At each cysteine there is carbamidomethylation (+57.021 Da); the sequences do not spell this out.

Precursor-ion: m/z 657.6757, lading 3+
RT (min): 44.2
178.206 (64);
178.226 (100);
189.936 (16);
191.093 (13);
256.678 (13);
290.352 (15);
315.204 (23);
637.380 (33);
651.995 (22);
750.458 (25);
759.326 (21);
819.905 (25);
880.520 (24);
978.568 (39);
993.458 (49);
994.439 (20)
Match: KLENCNYAVELGKHPAK
Assignment confidence: 90%
Formula: C86H139N25O26S
Calculated mass: 1970.0044 Da
Precursor error: +0.5 ppm
Cleavages seen: 4 of 16
Source protein: Plastin-3 (PLS3, P13797)
Location: 459-475
Taxon: Homo sapiens
Neutral mass: 1970.005 Da
Residues the ladder does not order: K1-A8, V9-E10, G12-H14, P15-K17
What each peak is:
m/z 315.204: y3
m/z 637.380: y6
m/z 651.995: parent-NH3^3
m/z 750.458: y7
m/z 819.905: b14-H2O^2
m/z 978.568: y9
m/z 993.458: b8

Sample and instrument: Sample from Homo sapiens. The sample: strain: HEK293T; material: cells; genotype: mysterin wild type overexpression; extract: K-ε-GG ubiquitin remnant peptide enrichment. Protease used: trypsin. Fragmentation: HCD; instrument: Orbitrap Fusion Lumos.